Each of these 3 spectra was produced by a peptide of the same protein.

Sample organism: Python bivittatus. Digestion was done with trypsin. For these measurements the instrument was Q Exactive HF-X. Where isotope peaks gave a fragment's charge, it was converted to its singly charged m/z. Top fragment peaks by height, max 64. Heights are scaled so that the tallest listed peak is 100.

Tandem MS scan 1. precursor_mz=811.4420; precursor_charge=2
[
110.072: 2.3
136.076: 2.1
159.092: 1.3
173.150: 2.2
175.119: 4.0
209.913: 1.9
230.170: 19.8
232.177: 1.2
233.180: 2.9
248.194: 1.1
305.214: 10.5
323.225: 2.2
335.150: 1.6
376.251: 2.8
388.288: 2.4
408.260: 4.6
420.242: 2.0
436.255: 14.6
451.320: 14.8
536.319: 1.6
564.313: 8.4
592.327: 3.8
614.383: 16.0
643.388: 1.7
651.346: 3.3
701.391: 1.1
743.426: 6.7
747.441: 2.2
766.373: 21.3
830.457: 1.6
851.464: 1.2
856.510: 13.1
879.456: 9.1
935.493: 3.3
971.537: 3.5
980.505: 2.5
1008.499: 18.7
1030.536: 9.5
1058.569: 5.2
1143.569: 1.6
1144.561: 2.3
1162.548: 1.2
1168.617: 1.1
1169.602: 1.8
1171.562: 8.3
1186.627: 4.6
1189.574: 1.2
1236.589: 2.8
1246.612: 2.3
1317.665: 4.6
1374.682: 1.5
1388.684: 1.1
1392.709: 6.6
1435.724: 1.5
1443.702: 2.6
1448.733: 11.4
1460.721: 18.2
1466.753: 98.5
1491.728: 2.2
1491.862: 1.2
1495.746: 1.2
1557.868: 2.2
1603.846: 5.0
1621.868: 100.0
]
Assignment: [+304.2071]-MQSDLEYK[+304.2071]
How sure: high
Marked peaks: 136.076: Imm-Y, 305.214: intact tag, 408.260: a1, 420.242: y4-NH3++, 436.255: b1, 451.320: y1, 536.319: a2, 564.313: b2, 614.383: y2, 651.346: b3, 743.426: y3, 766.373: b4, 851.464: a5, 856.510: y4, 879.456: b5, 971.537: y5, 980.505: a6, 1008.499: b6, 1058.569: y6, 1143.569: a7, 1168.617: y7-H2O, 1169.602: y7-NH3, 1171.562: b7, 1186.627: y7, 1621.868: parent

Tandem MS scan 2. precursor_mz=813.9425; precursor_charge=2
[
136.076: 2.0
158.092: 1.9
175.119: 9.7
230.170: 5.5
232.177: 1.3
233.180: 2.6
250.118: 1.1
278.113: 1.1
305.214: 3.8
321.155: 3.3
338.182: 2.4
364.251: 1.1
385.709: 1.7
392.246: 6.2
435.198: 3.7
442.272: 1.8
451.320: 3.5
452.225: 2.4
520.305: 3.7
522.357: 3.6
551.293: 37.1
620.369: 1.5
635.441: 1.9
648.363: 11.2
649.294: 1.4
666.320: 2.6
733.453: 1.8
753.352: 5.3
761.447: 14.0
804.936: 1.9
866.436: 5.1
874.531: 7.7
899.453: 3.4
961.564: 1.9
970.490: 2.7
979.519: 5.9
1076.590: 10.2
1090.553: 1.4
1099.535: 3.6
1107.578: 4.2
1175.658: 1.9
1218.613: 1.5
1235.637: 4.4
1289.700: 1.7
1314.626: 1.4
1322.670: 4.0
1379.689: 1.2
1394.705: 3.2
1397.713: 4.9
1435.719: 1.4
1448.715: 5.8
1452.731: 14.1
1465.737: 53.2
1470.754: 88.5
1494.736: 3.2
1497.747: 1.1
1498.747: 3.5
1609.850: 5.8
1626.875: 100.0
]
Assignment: [+304.2071]-SQQLISDVNYR
How sure: high
Marked peaks: 136.076: Imm-Y, 158.092: y1-NH3, 175.119: y1, 305.214: intact tag, 321.155: y2-NH3, 338.182: y2, 364.251: a1, 392.246: b1, 435.198: y3-NH3, 452.225: y3, 520.305: b2, 551.293: y4, 620.369: a3, 648.363: b3, 649.294: y5-NH3, 666.320: y5, 733.453: a4, 753.352: y6, 761.447: b4, 804.936: parent-H2O++, 866.436: y7, 874.531: b5, 961.564: b6, 979.519: y8, 1076.590: b7, 1090.553: y9-NH3, 1107.578: y9, 1175.658: b8, 1218.613: y10-NH3, 1235.637: y10, 1289.700: b9, 1626.875: parent

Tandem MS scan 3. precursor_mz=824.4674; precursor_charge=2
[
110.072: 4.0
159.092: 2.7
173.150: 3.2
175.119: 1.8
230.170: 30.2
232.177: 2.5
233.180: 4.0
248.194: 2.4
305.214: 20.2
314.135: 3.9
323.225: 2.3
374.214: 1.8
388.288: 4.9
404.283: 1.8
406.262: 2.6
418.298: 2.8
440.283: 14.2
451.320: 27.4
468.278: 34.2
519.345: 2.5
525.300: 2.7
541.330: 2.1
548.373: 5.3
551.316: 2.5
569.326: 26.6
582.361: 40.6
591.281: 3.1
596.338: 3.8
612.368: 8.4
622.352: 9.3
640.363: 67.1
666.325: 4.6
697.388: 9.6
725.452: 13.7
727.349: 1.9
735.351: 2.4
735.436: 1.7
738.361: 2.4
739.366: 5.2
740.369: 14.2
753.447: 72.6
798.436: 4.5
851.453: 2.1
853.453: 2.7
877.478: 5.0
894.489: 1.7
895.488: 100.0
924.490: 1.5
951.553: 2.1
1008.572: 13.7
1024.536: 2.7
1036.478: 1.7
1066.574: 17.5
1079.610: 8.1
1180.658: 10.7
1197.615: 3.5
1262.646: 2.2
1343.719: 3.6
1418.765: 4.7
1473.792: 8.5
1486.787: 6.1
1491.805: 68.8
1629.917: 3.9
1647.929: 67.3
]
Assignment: [+304.2071]-YTALPTDMK[+304.2071]
How sure: high
Marked peaks: 305.214: intact tag, 314.135: internal-PTD, 440.283: a1, 451.320: y1, 468.278: b1, 541.330: a2, 551.316: b2-H2O, 569.326: b2, 582.361: y2, 612.368: a3, 622.352: b3-H2O, 640.363: b3, 697.388: y3, 725.452: a4, 735.436: b4-H2O, 753.447: b4, 798.436: y4, 877.478: y5-H2O, 895.488: y5, 951.553: b6, 1008.572: y6, 1066.574: b7, 1079.610: y7, 1180.658: y8, 1197.615: b8, 1647.929: parent

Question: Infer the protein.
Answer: Nebulin-related-anchoring protein (NRAP, A0A9F2R2M4).

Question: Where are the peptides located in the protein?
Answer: MQSDLEYK (265-272), YTALPTDMK (313-321), SQQLISDVNYR (1025-1035).

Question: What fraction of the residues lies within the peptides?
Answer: Residues covered: 28; residues in the protein: 1145; coverage: 2%.